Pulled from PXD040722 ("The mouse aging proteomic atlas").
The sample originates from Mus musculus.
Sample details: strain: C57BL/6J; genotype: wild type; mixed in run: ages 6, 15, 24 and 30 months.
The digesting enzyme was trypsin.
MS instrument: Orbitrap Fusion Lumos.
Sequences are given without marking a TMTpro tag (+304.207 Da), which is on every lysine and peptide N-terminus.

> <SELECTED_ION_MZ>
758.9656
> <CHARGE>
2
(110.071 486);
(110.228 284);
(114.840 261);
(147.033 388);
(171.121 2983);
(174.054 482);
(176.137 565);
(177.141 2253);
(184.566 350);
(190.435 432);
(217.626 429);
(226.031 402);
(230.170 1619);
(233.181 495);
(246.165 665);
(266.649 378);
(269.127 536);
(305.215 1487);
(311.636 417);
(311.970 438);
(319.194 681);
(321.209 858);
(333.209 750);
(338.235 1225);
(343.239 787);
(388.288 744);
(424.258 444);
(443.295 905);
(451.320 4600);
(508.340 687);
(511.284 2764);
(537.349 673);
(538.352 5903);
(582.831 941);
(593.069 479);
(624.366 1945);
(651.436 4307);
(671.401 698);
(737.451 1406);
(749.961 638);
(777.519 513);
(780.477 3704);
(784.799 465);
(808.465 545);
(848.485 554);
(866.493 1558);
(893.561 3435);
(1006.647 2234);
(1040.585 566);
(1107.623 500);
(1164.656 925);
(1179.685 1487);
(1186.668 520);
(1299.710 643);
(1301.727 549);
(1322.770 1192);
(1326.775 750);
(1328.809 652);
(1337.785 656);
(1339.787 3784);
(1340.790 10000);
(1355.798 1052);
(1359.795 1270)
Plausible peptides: {"VYGLESLK": "very likely, 85%"}
Modified residues: only the fixed ones
Molecular formula: C58[13C]14H119N11[15N]4O19
Calculated monoisotopic mass: 1515.9158 Da
Share of listed intensity explained: 28%
Backbone bonds with an ion: 4 of 7
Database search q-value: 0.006
Protein match: Insulin receptor (Insr, P15208)
Position in protein: 93-100
Taxon: Mus musculus
Observed mass: 1515.917 Da
Assigned peaks: intact tag = 305.22, y1 = 451.32, b3 = 624.37, y3 = 651.44, b4 = 737.45, precursor-H2O++ = 749.96, y4 = 780.48, b5-H2O = 848.49, b5 = 866.49, y5 = 893.56